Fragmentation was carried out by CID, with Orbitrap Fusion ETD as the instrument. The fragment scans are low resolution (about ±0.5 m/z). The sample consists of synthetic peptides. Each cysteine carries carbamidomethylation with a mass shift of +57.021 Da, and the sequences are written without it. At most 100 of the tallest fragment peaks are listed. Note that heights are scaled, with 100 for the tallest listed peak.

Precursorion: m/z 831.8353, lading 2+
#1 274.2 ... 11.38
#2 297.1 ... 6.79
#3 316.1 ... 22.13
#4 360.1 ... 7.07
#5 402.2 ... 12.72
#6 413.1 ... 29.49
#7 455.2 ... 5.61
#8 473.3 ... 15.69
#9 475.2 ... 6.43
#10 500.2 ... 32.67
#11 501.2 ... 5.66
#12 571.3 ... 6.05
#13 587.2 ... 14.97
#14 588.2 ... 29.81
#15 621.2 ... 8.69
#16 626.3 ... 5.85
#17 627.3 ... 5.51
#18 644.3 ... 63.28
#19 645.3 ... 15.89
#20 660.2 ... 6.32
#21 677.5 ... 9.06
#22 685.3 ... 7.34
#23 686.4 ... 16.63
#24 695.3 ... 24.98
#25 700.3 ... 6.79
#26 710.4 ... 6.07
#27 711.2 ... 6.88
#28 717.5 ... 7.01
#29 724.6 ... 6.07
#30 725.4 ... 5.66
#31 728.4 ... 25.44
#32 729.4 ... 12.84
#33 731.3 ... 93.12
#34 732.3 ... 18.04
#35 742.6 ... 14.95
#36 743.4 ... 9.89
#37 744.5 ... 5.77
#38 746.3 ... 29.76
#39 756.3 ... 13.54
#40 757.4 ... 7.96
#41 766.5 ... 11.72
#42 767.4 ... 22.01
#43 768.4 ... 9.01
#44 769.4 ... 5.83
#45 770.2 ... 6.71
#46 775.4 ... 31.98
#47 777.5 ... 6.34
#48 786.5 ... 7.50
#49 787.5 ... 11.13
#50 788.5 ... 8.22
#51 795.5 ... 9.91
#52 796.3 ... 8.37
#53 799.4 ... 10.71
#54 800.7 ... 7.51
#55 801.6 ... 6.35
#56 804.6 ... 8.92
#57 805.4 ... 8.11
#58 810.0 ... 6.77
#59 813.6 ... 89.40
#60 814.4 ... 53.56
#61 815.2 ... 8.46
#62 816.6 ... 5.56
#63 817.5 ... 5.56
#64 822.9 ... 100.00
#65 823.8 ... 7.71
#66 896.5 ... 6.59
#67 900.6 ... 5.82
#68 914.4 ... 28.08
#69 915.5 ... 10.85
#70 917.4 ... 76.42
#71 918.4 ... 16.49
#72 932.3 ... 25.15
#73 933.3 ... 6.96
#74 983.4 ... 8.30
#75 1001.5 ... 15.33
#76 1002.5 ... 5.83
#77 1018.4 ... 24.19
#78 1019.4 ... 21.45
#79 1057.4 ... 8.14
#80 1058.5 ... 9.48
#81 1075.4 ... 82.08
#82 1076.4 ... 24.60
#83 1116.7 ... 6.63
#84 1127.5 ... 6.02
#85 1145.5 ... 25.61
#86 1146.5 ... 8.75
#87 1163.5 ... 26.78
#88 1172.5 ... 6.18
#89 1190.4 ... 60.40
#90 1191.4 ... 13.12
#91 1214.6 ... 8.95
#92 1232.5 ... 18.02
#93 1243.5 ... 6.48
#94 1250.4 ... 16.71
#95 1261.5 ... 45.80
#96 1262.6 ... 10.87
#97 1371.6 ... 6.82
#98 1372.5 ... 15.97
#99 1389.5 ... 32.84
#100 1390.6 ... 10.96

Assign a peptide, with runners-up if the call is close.
ICQADGTWSGSSPHC - 0.99

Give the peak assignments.
y2 (316.1); y3 (413.1); y4 (500.2); y5 (587.2); y6 (644.3); y7 (731.3); y8 (917.4); y9 (1018.4); y10 (1075.4); y11 (1190.4); y12 (1261.5); y13 (1389.5); y13++ (695.3); y14++ (775.4); b2 (274.2); b3 (402.2); b4 (473.3); b5 (588.2); b7 (746.3); b8 (932.3); b11 (1163.5); b12 (1250.4); y6-H2O (626.3); y10-H2O (1057.4); y11-H2O (1172.5); y12-H2O (1243.5); y13-H2O (1371.6); y13-NH3 (1372.5); b4-H2O (455.2); b5-NH3 (571.3); b7-H2O (728.4); b8-H2O (914.4); b9-H2O (1001.5); b10-H2O (1058.5); b11-H2O (1145.5); b12-H2O (1232.5); precursor-H2O++ (822.9); y4 isotope (501.2); b7-H2O isotope (729.4); y7 isotope (732.3); b8-H2O isotope (915.5); y8 isotope (918.4); b8 isotope (933.3); y11 isotope (1191.4); y12 isotope (1262.6); y13 isotope (1390.6)

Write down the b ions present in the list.
b2, b3, b4, b5, b7, b8, b11 and b12.

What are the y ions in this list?
y2, y3, y4, y5, y6, y7, y8, y9, y10, y11, y12, y13 and y14.